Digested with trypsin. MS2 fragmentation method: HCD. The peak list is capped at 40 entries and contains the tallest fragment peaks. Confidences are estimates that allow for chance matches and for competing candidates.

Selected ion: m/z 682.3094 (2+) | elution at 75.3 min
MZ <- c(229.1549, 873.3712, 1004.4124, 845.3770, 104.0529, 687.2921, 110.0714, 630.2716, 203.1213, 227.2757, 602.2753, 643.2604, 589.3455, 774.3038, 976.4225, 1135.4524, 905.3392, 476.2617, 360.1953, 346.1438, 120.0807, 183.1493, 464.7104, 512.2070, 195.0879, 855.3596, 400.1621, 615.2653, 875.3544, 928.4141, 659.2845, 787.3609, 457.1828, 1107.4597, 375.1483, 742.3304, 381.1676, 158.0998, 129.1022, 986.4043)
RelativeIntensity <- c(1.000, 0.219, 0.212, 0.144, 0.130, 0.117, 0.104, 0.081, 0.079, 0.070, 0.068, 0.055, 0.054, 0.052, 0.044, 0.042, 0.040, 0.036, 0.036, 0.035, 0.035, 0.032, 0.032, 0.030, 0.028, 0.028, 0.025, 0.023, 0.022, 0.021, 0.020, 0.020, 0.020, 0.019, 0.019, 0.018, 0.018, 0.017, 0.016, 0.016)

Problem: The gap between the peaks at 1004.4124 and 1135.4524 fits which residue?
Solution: Between the peaks lies a gap of 131.0400, matching methionine (M), for which the residue mass is 131.0405.

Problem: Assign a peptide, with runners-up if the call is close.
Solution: MVDFHGWMMPL (prob. 90%)

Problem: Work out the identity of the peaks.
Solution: 104.0529 (immonium M) | 110.0714 (immonium H) | 120.0807 (immonium F) | 195.0879 (int HG) | 203.1213 (a2) | 229.1549 (y2) | 346.1438 (b3) | 360.1953 (y3) | 375.1483 (int GWM) | 381.1676 (int HGW) | 400.1621 (int DFH) | 457.1828 (int DFHG) | 512.2070 (int HGWM) | 602.2753 (a5) | 630.2716 (b5) | 687.2921 (b6) | 845.3770 (a7) | 855.3596 (b7-H2O) | 873.3712 (b7) | 976.4225 (a8) | 986.4043 (b8-H2O) | 1004.4124 (b8) | 1107.4597 (a9) | 1135.4524 (b9)

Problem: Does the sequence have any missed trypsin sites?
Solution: Missed sites: 0.

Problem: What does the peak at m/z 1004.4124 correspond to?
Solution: What appears at m/z 1004.4124 is b8, namely the first 8 residues (MVDFHGWM), charge 1+.

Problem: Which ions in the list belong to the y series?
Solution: y2 and y3.

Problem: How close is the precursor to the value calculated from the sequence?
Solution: That is an error of +8.8 ppm, since the calculated m/z is 682.3034.